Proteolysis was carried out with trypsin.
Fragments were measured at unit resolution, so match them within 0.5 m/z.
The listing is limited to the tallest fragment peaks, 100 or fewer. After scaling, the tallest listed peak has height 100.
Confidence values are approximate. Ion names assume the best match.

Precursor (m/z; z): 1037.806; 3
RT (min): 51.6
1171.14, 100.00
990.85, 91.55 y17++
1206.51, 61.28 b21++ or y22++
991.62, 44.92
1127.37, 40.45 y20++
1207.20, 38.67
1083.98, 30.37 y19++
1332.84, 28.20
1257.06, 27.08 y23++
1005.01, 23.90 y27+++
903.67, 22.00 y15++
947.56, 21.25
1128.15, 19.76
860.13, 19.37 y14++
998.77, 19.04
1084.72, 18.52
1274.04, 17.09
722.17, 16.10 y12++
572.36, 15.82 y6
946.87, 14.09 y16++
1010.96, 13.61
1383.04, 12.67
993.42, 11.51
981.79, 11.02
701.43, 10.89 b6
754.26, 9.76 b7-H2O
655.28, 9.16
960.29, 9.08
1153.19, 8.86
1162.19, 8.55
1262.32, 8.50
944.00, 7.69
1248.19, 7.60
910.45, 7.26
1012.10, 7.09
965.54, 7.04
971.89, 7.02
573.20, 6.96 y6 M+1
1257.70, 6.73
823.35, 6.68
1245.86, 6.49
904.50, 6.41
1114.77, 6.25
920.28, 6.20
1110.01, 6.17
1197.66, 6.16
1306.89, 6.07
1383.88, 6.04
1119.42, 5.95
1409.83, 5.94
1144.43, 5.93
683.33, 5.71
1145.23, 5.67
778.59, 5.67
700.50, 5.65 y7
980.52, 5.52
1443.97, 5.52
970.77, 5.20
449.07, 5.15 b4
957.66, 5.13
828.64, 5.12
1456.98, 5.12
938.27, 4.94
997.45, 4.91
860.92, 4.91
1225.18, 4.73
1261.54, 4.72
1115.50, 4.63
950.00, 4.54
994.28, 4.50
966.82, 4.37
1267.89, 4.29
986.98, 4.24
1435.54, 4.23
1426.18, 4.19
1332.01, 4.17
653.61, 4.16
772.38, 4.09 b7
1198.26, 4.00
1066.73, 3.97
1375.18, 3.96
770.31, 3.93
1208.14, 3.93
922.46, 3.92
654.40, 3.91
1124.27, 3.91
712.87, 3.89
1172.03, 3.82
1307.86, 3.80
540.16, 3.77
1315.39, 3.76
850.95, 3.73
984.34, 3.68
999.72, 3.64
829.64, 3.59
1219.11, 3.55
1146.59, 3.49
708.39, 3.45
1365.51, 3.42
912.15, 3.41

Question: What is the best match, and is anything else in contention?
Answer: VTM[Oxidation]TC[Trioxidation]TASSSVSSSYLHWYQQKPGSSPK
Reliability: 90%

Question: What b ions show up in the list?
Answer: b4, b6 and b7.

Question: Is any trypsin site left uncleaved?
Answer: Count: 0.